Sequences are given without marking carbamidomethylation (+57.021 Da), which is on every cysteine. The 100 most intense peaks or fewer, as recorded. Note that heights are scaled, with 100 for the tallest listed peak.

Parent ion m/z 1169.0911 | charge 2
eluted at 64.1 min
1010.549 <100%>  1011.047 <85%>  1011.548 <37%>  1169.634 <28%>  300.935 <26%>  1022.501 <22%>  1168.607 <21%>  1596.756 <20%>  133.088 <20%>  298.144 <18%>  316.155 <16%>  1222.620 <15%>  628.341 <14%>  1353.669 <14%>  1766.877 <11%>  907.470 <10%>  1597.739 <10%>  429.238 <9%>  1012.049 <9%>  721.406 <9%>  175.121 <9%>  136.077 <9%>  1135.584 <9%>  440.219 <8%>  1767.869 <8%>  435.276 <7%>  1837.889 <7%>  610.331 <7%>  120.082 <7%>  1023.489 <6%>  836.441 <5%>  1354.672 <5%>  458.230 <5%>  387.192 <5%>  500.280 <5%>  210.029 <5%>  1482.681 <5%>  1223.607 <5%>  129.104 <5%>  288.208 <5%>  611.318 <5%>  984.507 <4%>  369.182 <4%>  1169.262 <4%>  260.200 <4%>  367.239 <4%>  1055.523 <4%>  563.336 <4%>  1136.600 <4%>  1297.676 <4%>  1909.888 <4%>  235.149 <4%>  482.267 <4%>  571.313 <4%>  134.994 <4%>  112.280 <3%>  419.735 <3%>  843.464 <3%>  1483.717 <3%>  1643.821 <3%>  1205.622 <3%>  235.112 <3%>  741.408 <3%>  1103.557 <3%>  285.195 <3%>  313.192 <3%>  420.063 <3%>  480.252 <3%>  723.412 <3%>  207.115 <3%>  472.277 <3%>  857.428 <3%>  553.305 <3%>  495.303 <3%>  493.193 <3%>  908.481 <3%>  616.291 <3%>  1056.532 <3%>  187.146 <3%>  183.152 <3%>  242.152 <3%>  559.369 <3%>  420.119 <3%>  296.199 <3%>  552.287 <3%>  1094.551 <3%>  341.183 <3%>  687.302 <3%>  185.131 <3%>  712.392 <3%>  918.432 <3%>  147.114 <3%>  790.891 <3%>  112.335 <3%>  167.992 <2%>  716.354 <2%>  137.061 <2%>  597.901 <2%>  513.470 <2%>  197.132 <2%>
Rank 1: DSIIAAGINEMSIDADSAQFLR
Chance of being right: 99%
Modifications: none; Calculated monoisotopic mass: 2336.1318 Da; Precursor error: +15.3 ppm; Matched intensity: 35%; Precursor neutral mass: 2336.168 Da; Residues whose order the peaks leave open: D1-I3, S17-A18
Fragment matches:
* 120.082 = immonium F
* 175.121 = y1
* 242.152 = internal-AGI
* 288.208 = y2
* 298.144 = b3-H2O
* 313.192 = internal-IAAG
* 316.155 = b3
* 387.192 = internal-SIDA
* 429.238 = b4
* 435.276 = y3
* 482.267 = b5-H2O
* 500.280 = b5
* 553.305 = b6-H2O
* 563.336 = y4
* 571.313 = b6
* 610.331 = b7-H2O
* 628.341 = b7
* 721.406 = y6
* 723.412 = b8-H2O
* 741.408 = b8
* 836.441 = y7
* 907.470 = y8
* 908.481 = y8 iso1
* 984.507 = b10
* 1022.501 = y9
* 1135.584 = y10
* 1222.620 = y11
* 1297.676 = b13-H2O
* 1353.669 = y12
* 1354.672 = y12 iso1
* 1482.681 = y13
* 1483.717 = b15-H2O
* 1596.756 = y14
* 1766.877 = y16
* 1767.869 = y16 iso1
* 1837.889 = y17

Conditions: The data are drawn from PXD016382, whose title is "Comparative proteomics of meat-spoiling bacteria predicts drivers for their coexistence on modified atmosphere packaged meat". Recorded for this sample: material: bacterial cells; medium: meat simulation medium; time: exponential growth phase. Digestion was done with trypsin. Fragment spectra were generated by HCD and measured on Q Exactive HF-X.